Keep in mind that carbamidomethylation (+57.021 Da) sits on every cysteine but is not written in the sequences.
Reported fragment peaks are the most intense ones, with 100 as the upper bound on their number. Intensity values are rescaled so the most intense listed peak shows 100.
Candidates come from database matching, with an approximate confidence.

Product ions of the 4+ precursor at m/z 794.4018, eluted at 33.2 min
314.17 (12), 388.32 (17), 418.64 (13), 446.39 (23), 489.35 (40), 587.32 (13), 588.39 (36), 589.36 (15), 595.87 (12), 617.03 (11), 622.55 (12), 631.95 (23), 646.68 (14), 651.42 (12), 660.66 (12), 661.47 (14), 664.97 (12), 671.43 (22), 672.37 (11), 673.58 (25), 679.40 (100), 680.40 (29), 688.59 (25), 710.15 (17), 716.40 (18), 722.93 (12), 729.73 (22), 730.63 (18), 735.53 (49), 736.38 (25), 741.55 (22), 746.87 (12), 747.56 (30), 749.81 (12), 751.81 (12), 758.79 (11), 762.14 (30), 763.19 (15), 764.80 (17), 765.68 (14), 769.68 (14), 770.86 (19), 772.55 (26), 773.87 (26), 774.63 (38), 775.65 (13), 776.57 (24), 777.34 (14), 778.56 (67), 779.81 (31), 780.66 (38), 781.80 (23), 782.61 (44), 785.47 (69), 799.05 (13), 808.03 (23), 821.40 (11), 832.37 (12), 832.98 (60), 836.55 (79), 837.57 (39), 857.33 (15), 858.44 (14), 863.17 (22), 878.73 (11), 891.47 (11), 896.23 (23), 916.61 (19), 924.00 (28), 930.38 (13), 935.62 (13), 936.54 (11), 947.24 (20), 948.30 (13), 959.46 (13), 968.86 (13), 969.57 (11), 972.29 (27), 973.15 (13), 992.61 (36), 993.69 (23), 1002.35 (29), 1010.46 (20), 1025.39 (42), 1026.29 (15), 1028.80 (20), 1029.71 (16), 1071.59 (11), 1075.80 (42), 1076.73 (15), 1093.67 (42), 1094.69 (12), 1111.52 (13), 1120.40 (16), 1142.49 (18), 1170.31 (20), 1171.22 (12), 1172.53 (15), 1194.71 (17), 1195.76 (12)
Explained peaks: [(388.32, "y3+ +LQK"), (489.35, "y4+ +T"), (588.39, "y5+ +V"), (735.53, "y6+ +M[Oxidation]"), (836.55, "y7+ +T"), (935.62, "y8+ +V"), (992.61, "y9+ +G"), (1093.67, "y10+ +T"), (1194.71, "y11+ +T"), (832.98, "y22+++"), (679.40, "b6+"), (891.47, "b8+ +PD"), (446.39, "b8++"), (799.05, "b14++"), (1170.31, "b21++"), (780.66, "b21+++"), (589.36, "y5+ 13C"), (680.40, "b6+ 13C"), (736.38, "y6+ 13C"), (837.57, "y7+ 13C"), (993.69, "y9+ 13C"), (1094.69, "y10+ 13C"), (1195.76, "y11+ 13C")]
Interpretation: GIKENHPDVQIN[Deamidated]LHCHSTTGVTM[Oxidation]VTLQK (prob. 0.45); or GIKENHPDVQ[Deamidated]INLHCHSTTGVTM[Oxidation]VTLQK (prob. 0.30); or GIKENHPDVQINLHCHSTTGVTM[Oxidation]VTLQK via the M+1 peak (prob. 0.15)
Organism: Cutibacterium granulosum | Neutral mass: 3173.578 Da

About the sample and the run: Organism(s): Cutibacterium granulosum DSM 20700. The protease here was trypsin. Spectra from Orbitrap Fusion Lumos, fragmentation method CID. Fragment masses are of low resolution, good to about 0.5 m/z.